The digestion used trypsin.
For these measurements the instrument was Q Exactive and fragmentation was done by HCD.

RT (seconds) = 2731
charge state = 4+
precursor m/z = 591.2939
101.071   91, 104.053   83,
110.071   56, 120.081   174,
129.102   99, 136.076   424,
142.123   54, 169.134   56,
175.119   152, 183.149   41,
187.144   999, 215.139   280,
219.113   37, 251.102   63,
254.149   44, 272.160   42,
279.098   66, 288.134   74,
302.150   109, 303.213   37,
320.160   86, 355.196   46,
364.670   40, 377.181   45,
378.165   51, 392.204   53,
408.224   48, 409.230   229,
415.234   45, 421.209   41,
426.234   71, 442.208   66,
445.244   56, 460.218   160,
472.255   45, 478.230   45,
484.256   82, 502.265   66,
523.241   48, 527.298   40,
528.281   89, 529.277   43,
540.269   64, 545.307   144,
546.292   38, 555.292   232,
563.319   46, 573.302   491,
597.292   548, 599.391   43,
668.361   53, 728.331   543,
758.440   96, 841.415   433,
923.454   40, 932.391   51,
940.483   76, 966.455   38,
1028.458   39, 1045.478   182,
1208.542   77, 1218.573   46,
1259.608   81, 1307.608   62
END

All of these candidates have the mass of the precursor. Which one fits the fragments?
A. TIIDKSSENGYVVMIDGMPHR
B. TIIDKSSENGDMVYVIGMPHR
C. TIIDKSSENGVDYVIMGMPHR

The answer is C. A count of matched b and y ions gives 5 for A, 5 for B and 12 for C.

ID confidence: high, 99%
Peak labels: {"104.053": "Imm-M", "110.071": "Imm-H", "136.076": "Imm-Y", "175.119": "y1+", "187.144": "a2+", "215.139": "b2+", "251.102": "DY-CO internal", "279.098": "DY internal", "364.670": "y6++", "378.165": "VDY internal", "392.204": "y3-NH3+", "409.230": "y3+", "421.209": "y7++", "523.241": "y4-NH3+", "540.269": "y4+", "597.292": "y5+", "728.331": "y6+", "841.415": "y7+", "923.454": "y8-NH3+", "940.483": "y8+", "1218.573": "y10+", "1259.608": "b12+"}